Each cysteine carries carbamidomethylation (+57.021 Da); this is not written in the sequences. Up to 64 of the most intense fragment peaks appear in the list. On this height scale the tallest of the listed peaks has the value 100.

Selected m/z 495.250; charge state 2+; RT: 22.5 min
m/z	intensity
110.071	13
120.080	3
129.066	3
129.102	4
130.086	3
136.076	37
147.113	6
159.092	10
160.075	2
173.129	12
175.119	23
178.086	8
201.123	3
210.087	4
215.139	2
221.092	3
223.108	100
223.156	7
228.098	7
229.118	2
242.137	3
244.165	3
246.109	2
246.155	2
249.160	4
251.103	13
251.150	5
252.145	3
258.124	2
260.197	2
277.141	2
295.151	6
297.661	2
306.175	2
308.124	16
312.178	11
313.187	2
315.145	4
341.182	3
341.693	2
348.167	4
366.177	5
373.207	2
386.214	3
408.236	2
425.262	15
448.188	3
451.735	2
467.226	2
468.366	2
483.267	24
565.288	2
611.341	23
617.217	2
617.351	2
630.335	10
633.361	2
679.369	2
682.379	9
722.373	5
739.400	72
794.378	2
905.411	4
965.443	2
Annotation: 175.119 [y1]; 312.178 [y2]; 425.262 [y3]; 611.341 [y4]; 306.175 [y4²⁺]; 682.379 [y5]; 341.693 [y5²⁺]; 739.400 [y6]; 451.735 [y7²⁺]; 251.103 [b2]; 308.124 [b3]; 295.151 [y2-NH3]; 408.236 [y3-NH3]; 297.661 [y4-NH3²⁺]; 722.373 [y6-NH3]; 223.108 [a2]; 129.066 [internal-GA]; 221.092 [internal-YG]; 223.156 [internal-LH-CO]; 251.150 [internal-LH]; 258.124 [internal-AW]; 315.145 [internal-GAW]; 110.071 [imm(H)]; 136.076 [imm(Y)]; 159.092 [imm(W)]
Rank 1: SYGAWLHR [secure, 99%]
Modified residues: none | Calculated mass: 988.4879 Da | Matched intensity: 71% | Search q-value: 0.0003 | Precursor neutral mass: 988.485 Da | Cleavage: one end was not made by the enzyme

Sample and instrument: The proteins had been digested by trypsin. MS used: Q Exactive.